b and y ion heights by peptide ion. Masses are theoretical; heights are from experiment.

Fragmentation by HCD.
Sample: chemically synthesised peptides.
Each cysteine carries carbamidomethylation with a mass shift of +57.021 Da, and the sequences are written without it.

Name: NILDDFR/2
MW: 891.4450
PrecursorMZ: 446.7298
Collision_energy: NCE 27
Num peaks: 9
175.119 2 y(1)+
228.134 21 b(2)+
322.187 36 y(2)+
333.166 1 y(5)++
341.218 3 b(3)+
437.214 9 y(3)+
552.241 23 y(4)+
665.325 100 y(5)+
778.409 1 y(6)+

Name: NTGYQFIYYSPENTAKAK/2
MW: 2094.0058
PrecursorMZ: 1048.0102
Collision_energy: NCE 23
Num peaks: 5
824.394 25 b(7)+
858.468 50 y(8)+
945.500 50 y(9)+
1108.563 50 y(10)+
1271.627 100 y(11)+

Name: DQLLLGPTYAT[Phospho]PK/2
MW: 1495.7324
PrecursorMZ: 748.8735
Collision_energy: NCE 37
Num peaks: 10
147.113 10 y(1)+
244.093 100 b(2)+
244.166 14 y(2)+
357.177 51 b(3)+
470.261 6 b(4)+
496.217 5 y(4)+
857.380 9 y(7)+
914.402 24 y(8)+
1027.486 14 y(9)+
1140.570 7 y(10)+

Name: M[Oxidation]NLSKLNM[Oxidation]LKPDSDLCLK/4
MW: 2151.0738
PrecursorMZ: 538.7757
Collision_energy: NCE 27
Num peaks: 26
147.113 7 y(1)+
260.197 4 y(2)+
262.086 10 b(2)+
375.170 6 b(3)+
420.228 5 y(3)+
473.244 2 b(12)+++
474.229 7 y(8)++
482.733 4 b(8)++
521.602 1 y(13)+++
533.312 7 y(4)+
538.276 25 y(9)++
539.275 100 b(9)++
564.300 4 y(14)+++
593.311 38 y(15)+++
594.818 3 y(10)++
631.006 28 y(16)+++
648.339 2 y(5)+
651.849 3 b(11)++
668.336 5 y(11)++
669.020 16 y(17)+++
725.357 6 y(12)++
735.371 6 y(6)+
781.899 5 y(13)++
810.392 2 b(14)++
889.463 2 y(15)++
947.450 10 y(8)+

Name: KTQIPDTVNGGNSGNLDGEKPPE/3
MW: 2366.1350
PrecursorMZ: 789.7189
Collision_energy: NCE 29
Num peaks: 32
148.060 2 y(1)+
230.150 2 b(2)+
245.113 24 y(2)+
342.166 100 y(3)+
358.208 4 b(3)+
392.714 1 b(7)++
470.261 16 y(4)+
471.293 38 b(4)+
527.780 2 b(10)++
568.345 1 b(5)+
599.304 2 y(5)+
656.325 16 y(6)+
656.828 4 b(13)++
683.372 5 b(6)+
685.339 1 b(14)++
685.813 2 y(14)++
742.360 2 b(15)++
771.352 26 y(7)+
784.420 10 b(7)+
798.902 4 b(16)++
883.488 13 b(8)+
884.436 10 y(8)+
948.932 3 y(19)++
949.448 3 b(19)++
997.531 6 b(9)+
1054.553 2 b(10)+
1055.500 6 y(10)+
1111.574 3 b(11)+
1142.532 4 y(11)+
1225.617 2 b(12)+
1256.575 1 y(12)+
1313.597 1 y(13)+

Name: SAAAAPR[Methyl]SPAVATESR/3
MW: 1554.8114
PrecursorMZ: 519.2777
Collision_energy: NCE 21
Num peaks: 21
159.076 23 b(2)+
230.114 17 b(3)+
246.624 1 y(4)++
262.151 1 y(2)+
282.143 1 y(5)++
301.151 11 b(4)+
331.677 1 y(6)++
372.188 12 b(5)+
391.194 2 y(3)+
447.743 2 b(10)++
492.241 5 y(4)+
497.277 3 b(11)++
532.796 2 b(12)++
563.278 8 y(5)+
592.823 80 y(11)++
628.341 49 y(12)++
662.347 2 y(6)+
663.860 62 y(13)++
699.378 100 y(14)++
734.897 2 y(15)++
894.479 2 b(10)+

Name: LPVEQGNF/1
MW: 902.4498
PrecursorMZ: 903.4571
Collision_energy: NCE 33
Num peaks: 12
166.086 4 y(1)+
211.144 90 b(2)+
280.129 15 y(2)+
310.213 44 b(3)+
337.151 8 y(3)+
439.255 100 b(4)+
465.209 34 y(4)+
567.314 71 b(5)+
594.252 18 y(5)+
624.335 28 b(6)+
738.378 25 b(7)+
790.373 65 y(7)+

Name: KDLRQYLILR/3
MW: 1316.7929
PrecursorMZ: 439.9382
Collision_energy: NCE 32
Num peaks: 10
175.119 27 y(1)+
288.203 8 y(2)+
401.287 20 y(3)+
459.264 2 b(7)++
481.301 5 y(7)++
514.371 13 y(4)+
537.843 69 y(8)++
595.356 100 y(9)++
677.434 7 y(5)+
805.493 10 y(6)+